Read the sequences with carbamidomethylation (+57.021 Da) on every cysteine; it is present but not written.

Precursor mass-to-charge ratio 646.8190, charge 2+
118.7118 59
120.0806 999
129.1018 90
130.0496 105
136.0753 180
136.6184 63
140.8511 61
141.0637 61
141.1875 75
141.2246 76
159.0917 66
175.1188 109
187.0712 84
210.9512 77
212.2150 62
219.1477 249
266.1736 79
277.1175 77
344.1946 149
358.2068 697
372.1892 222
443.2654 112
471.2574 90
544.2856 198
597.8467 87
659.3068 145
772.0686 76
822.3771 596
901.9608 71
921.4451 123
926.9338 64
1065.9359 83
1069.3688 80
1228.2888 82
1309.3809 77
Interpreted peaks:
120.0806,Imm-F
129.1018,y1-H2O
136.0753,Imm-Y
159.0917,Imm-W
344.1946,a3
358.2068,y4
372.1892,b3
443.2654,a4
471.2574,b4
544.2856,y5
659.3068,y6
822.3771,y7
921.4451,y8
Proposed sequence: [-17.0265]-QLFVYDWPGGK
Confidence in the match: almost certain, 99%
Molecular formula: C64H85N13O16; Precursor mass error: -0.2 ppm; Observed mass: 1291.623 Da

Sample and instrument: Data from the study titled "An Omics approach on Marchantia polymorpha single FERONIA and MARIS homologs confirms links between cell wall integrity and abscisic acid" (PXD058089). Sample origin: Marchantia polymorpha. Experimental condition: run type: fraction series; material: thallus with rhizoids; pooled conditions: Tak-1, Tak-2, Mpfer-1, Mpmri-1; extract: strong cation exchange fractionation; fraction: SCX fraction 5. Protease: trypsin. Tandem mass spectra were obtained on Q Exactive Plus by means of HCD fragmentation.